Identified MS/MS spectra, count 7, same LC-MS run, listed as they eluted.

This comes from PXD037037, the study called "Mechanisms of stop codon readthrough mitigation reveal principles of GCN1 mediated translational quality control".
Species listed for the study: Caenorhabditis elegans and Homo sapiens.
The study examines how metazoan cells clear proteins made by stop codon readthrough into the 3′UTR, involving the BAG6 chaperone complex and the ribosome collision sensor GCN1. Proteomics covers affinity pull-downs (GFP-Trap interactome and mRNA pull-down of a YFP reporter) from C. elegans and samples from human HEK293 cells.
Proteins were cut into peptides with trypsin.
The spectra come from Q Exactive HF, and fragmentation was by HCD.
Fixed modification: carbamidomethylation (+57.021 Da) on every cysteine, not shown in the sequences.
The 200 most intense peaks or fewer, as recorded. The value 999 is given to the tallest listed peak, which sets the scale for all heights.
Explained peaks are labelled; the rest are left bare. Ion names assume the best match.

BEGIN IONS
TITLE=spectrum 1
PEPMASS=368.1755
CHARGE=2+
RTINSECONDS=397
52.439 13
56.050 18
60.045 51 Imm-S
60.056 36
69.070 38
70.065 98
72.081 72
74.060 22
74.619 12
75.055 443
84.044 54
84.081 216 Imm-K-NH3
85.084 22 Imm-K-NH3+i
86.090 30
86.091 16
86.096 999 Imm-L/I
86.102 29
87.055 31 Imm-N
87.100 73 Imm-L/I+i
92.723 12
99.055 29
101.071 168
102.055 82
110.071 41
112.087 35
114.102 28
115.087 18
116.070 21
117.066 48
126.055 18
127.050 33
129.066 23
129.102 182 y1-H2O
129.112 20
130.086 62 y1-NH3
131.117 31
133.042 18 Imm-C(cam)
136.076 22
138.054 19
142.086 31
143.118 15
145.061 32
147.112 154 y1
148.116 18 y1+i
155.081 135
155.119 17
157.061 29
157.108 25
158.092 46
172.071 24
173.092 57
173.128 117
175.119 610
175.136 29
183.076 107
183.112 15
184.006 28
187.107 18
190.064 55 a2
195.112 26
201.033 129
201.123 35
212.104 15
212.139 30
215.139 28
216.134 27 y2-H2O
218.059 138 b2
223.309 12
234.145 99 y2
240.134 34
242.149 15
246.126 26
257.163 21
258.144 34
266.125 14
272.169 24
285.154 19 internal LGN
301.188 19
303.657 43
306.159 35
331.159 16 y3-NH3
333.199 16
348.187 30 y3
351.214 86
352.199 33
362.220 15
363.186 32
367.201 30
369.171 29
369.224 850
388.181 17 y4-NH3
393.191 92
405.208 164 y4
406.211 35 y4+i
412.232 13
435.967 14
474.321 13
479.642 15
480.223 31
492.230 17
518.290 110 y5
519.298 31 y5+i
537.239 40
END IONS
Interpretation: GCLGNSK
Confidence in the match: high, 98%
Error: -2.3 ppm | Taxon: Homo sapiens

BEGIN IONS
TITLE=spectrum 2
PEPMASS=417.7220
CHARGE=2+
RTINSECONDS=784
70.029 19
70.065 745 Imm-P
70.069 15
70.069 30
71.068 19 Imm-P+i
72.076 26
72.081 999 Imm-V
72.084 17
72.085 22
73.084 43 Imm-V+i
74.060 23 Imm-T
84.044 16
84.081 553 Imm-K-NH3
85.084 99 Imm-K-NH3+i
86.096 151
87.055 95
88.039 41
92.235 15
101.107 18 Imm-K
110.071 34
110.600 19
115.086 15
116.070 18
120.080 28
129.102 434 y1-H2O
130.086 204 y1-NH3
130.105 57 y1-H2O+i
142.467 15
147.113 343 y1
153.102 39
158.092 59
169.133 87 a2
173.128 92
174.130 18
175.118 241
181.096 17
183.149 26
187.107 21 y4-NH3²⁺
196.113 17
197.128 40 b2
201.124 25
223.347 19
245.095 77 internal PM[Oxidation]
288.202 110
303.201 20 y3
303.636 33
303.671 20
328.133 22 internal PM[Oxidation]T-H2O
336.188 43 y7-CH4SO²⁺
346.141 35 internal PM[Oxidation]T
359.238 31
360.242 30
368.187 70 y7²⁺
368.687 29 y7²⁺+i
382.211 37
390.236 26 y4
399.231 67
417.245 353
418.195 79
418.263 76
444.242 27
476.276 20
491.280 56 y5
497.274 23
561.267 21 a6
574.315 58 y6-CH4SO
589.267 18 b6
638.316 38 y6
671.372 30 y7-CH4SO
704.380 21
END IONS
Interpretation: VPM[Oxidation]TSGVK
Confidence in the match: high, 99%
Error: -2.7 ppm | Taxon: Homo sapiens

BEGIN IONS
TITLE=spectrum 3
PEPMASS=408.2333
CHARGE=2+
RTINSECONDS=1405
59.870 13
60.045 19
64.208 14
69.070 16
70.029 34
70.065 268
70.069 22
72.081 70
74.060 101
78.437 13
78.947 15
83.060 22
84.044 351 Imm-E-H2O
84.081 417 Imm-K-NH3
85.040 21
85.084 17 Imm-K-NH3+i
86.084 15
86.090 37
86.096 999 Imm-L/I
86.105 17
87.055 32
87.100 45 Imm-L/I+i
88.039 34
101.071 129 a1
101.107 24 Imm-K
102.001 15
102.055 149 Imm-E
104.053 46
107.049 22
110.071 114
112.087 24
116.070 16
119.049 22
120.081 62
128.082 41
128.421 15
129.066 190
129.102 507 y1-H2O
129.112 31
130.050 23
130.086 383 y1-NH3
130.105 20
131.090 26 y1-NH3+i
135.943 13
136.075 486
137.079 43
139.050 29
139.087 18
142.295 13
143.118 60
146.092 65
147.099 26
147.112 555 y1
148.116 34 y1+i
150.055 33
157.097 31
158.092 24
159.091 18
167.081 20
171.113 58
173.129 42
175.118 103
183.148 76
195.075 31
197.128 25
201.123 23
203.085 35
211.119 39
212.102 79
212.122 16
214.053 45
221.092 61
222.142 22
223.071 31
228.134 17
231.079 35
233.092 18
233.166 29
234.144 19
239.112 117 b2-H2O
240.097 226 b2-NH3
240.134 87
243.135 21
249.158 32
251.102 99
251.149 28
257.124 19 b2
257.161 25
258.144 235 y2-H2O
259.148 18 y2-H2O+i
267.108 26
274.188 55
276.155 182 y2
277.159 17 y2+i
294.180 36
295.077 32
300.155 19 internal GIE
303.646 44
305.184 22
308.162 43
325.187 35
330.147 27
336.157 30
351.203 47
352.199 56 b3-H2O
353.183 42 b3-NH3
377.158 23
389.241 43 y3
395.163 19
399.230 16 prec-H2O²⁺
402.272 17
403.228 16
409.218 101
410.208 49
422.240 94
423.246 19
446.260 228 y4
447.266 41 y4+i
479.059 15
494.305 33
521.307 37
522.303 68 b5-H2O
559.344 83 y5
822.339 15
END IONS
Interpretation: QQLGIEK
Confidence in the match: high, 98%
Error: -3.5 ppm

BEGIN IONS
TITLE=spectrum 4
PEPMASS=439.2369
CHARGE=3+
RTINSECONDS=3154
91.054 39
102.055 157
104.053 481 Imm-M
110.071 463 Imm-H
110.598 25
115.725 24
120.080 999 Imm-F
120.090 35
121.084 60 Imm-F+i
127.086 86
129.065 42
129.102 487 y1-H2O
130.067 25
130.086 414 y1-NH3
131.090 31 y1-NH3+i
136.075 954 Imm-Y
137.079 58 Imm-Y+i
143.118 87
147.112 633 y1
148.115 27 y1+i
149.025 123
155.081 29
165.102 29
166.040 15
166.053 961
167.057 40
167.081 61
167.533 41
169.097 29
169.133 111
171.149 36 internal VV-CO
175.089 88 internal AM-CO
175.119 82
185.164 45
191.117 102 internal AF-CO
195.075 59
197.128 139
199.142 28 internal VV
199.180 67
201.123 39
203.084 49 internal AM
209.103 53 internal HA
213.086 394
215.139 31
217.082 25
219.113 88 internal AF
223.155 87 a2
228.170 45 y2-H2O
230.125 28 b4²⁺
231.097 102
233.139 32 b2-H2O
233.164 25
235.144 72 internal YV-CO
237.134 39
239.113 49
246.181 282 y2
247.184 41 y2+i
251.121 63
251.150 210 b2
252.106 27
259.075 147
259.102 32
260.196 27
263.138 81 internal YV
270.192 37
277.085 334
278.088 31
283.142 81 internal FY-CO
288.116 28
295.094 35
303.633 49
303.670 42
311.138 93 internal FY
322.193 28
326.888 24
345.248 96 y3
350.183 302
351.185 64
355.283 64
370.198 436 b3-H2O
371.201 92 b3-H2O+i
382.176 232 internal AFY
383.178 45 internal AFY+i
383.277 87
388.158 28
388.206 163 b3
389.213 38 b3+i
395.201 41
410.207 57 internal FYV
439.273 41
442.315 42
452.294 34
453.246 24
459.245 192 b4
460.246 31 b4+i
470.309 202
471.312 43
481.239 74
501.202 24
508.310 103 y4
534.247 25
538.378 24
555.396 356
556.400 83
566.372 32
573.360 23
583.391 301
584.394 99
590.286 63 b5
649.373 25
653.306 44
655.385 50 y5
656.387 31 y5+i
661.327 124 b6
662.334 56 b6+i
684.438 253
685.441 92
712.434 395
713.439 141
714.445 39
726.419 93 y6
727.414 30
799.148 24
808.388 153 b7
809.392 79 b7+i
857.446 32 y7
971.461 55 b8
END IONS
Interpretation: HLHAMAFYVVK
Confidence in the match: high, 99%
Error: -1.4 ppm | Taxon: Homo sapiens

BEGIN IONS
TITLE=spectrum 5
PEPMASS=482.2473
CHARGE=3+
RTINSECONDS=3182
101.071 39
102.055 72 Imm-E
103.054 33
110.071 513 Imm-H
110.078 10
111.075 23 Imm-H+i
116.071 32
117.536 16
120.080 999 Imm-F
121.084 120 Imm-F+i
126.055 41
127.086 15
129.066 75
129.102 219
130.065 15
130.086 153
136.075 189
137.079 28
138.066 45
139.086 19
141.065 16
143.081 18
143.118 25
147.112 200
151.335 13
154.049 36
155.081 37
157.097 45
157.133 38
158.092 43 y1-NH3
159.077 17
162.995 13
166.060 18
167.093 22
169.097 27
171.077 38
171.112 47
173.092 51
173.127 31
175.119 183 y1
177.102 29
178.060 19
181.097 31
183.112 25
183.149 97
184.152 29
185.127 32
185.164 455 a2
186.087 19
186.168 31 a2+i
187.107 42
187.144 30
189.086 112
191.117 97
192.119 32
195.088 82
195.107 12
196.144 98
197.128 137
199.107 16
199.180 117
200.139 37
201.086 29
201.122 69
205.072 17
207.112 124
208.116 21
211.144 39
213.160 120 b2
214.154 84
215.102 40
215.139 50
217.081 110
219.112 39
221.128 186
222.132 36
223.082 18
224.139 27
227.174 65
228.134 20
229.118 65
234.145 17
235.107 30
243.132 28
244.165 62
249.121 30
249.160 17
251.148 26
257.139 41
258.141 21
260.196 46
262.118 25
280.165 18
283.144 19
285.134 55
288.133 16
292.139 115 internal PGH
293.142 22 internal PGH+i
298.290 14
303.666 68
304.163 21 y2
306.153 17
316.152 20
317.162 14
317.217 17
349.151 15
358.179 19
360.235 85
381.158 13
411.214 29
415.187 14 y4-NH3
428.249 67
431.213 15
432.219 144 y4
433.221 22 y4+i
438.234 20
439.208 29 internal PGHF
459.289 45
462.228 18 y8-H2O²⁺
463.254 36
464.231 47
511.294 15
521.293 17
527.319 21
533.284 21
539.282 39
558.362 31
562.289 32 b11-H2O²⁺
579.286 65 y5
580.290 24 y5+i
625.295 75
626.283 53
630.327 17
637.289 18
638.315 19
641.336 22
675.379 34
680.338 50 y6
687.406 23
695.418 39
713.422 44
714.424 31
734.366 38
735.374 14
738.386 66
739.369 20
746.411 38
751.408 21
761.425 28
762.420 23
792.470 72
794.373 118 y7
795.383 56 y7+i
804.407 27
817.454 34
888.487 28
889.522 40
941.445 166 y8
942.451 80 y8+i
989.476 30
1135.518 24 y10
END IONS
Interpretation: VLPGHFNTFGAER
Confidence in the match: high, 99%
Error: -4.0 ppm | Taxon: Homo sapiens
Further peaks fit a co-eluting peptide: QIVDTPPHVAAGLK, charge 3, m/z 482.61; its peaks: y1 147.11, y2 260.20, y3 317.22, y5 459.29, y6 558.36, y7 695.42, y8 792.47, y9 889.52

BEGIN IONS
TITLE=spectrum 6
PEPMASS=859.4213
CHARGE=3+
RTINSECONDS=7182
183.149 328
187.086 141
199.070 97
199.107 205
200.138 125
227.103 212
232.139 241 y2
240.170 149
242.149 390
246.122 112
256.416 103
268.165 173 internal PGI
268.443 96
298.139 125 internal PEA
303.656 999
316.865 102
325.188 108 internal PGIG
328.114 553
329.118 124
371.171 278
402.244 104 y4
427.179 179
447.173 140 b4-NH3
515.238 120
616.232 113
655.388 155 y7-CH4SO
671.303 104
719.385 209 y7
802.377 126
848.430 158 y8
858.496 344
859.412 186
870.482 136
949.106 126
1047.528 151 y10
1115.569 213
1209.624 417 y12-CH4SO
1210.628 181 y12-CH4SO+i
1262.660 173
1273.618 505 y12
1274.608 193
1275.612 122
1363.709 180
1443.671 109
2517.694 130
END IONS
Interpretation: QFGMAPGIGPISFPEAQEGLM[Oxidation]GIGR
Confidence in the match: fairly high, 90%
Error: -5.5 ppm | Taxon: Homo sapiens

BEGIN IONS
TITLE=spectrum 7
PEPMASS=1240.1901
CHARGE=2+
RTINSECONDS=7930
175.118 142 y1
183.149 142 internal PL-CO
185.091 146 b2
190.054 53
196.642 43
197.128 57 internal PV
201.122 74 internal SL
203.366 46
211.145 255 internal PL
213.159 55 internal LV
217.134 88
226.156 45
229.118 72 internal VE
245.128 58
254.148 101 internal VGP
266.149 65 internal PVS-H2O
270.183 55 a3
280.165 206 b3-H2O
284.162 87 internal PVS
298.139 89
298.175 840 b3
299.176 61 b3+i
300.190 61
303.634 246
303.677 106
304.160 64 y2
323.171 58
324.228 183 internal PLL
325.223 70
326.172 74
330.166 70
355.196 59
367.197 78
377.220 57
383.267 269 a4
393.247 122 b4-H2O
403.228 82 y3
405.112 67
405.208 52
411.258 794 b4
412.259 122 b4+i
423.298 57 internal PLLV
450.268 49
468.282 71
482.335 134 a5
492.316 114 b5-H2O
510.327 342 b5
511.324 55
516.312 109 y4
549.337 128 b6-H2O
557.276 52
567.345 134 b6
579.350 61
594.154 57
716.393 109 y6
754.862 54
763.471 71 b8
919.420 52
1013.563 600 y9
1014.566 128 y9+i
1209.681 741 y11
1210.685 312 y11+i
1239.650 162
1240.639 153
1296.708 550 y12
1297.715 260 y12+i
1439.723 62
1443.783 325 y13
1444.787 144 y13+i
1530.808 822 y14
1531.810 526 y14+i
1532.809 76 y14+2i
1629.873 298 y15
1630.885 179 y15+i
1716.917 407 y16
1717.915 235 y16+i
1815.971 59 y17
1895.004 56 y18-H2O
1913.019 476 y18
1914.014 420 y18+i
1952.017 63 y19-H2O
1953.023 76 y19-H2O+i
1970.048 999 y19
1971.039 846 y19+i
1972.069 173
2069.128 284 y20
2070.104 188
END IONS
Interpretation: SPLLVGPVSVSFSPVPSLAEIVER
Confidence in the match: high, 99%
Error: -3.1 ppm | Taxon: Homo sapiens